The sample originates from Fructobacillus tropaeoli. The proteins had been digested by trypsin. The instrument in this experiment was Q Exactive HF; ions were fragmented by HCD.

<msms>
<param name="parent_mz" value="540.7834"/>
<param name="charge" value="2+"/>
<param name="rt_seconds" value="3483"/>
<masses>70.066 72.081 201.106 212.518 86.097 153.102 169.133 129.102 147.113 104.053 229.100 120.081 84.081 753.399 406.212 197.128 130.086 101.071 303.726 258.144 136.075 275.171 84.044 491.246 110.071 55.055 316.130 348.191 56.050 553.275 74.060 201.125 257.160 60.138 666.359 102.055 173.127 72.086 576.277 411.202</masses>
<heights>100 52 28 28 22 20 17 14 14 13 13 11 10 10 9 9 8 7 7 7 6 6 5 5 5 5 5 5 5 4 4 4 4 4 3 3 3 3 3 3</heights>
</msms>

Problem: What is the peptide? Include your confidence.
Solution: VPMSLFMQK - 99%

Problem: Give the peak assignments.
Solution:
* 70.066 = Imm-P
* 72.081 = Imm-V
* 84.044 = Imm-Q-NH3
* 84.081 = Imm-K-NH3
* 86.097 = Imm-L/I
* 101.071 = Imm-Q
* 104.053 = Imm-M
* 120.081 = Imm-F
* 129.102 = y1-H2O
* 130.086 = y1-NH3
* 147.113 = y1
* 169.133 = a2
* 173.127 = int. SL-CO
* 197.128 = b2
* 201.106 = int. PM-CO
* 201.125 = int. SL
* 229.100 = int. PM
* 257.160 = y2-H2O
* 258.144 = y2-NH3
* 275.171 = y2
* 316.130 = int. PMS
* 348.191 = int. SLF
* 406.212 = y3
* 491.246 = y8++
* 553.275 = y4
* 666.359 = y5
* 753.399 = y6

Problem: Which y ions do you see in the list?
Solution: y1, y2, y3, y4, y5, y6 and y8.

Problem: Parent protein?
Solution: Trigger factor (tig, A0A3F3GZ32), residues 49 to 57.